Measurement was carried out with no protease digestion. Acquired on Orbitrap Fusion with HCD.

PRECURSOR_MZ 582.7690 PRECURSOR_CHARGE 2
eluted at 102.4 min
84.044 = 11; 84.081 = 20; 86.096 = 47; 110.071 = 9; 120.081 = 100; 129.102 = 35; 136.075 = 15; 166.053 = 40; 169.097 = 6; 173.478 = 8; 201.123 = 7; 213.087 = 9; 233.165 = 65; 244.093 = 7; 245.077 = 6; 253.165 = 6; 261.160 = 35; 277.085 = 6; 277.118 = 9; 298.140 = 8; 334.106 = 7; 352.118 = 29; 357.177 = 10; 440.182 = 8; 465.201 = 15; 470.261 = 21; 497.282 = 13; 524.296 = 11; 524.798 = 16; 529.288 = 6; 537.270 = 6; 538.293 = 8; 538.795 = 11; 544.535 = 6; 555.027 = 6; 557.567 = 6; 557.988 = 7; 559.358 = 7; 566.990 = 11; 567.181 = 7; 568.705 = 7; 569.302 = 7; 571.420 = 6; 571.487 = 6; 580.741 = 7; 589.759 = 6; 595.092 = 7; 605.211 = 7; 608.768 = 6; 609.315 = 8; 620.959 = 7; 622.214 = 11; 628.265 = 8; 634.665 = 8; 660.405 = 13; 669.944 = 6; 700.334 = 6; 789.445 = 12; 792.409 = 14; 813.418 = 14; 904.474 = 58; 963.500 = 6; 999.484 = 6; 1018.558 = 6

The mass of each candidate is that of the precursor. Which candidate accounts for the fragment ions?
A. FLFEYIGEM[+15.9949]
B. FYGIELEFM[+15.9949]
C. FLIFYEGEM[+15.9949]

Option A, FLFEYIGEM[+15.9949].

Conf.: very high
Assignments: {"84.044": "imm(E-H2O)", "86.096": "imm(L/I)", "120.081": "imm(F)", "136.075": "imm(Y)", "166.053": "y1", "233.165": "a2", "261.160": "b2", "277.085": "y2-H2O", "277.118": "int. FE", "334.106": "y3-H2O", "352.118": "y3", "440.182": "int. FEY", "465.201": "y4", "537.270": "b4", "628.265": "y5", "700.334": "b5", "813.418": "b6", "999.484": "b8"}
Probable second peptide in the scan: FLDETLRSLA, 2+, precursor 582.82. Ions: y5 559.358, y6 660.405, y7 789.445, y8 904.474